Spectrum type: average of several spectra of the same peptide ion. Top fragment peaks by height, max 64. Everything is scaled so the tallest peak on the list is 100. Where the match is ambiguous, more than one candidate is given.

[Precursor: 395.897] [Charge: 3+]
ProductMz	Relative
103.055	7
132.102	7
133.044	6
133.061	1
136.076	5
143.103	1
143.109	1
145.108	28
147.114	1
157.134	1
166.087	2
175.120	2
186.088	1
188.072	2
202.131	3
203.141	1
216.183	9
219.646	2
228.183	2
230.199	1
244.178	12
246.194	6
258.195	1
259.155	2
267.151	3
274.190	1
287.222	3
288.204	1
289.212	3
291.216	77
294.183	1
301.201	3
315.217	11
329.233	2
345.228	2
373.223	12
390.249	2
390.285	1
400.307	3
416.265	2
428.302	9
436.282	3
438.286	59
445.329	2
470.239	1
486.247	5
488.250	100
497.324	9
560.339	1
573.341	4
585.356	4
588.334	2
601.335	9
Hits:
* (itraq4)-VEDLFFK(itraq4)	99%
Molecular formula: C52[13C]6H88N10[15N]2O14; Order not fixed by the main ion series: none
Annotated peaks: 291.216 = y1; 438.286 = y2; 219.646 = y2(2+); 585.356 = y3; 244.178 = b1; 373.223 = b2; 488.250 = b3; 601.335 = b4; 274.190 = y1-NH3; 470.239 = b3-H2O; 216.183 = a1; 345.228 = a2; 573.341 = a4; 145.108 = whole tag

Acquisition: Sample origin: Plasmodium falciparum. Tandem mass spectra were obtained by HCD.